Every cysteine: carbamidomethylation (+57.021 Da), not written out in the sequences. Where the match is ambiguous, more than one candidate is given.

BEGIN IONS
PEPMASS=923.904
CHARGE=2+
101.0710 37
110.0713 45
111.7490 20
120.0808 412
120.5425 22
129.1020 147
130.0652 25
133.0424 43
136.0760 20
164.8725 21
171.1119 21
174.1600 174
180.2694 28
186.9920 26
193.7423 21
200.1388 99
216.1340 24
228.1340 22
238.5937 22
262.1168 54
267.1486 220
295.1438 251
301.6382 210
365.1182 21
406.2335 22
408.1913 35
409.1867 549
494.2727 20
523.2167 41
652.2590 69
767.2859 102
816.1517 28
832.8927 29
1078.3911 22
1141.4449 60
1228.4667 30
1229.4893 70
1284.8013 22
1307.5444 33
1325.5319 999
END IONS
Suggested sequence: FFNLPSCTLDEDCTK
How sure: secure, 99%
Modified residues: only the fixed ones | Molecular formula: C79H119N19O28S2 | Monoisotopic mass: 1845.7913 Da | Bond coverage: 8 of 14 | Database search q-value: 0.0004 | From protein: Uncharacterized protein (XELAEV_18036815mg, A0A974H9T8) | Residues: 139-153 | Taxon: Xenopus laevis | Measured neutral mass: 1845.793 Da | Order not shown by the fragments: P5-S6, C7-L9, C13-K15
Ions assigned: 408.1913: y3, 523.2167: y4, 652.2590: y5, 767.2859: y6, 1141.4449: y9, 1325.5319: y11, 295.1438: b2, 409.1867: b3, 129.1020: y1-H2O, 267.1486: a2, 200.1388: NL-CO internal, 228.1340: NL internal, 262.1168: FN internal, 120.0808: Imm-F, 133.0424: Imm-C(cam)

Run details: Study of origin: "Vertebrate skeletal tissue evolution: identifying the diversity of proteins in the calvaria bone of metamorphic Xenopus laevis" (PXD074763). Species: Xenopus laevis. Sample details: material: calvaria bone (frontoparietal); time: stage NF60 (metamorphic tadpole). Digestion was done with trypsin. Spectra from Q Exactive HF-X. Fragments with a clear isotope pattern were recalculated as singly charged ions.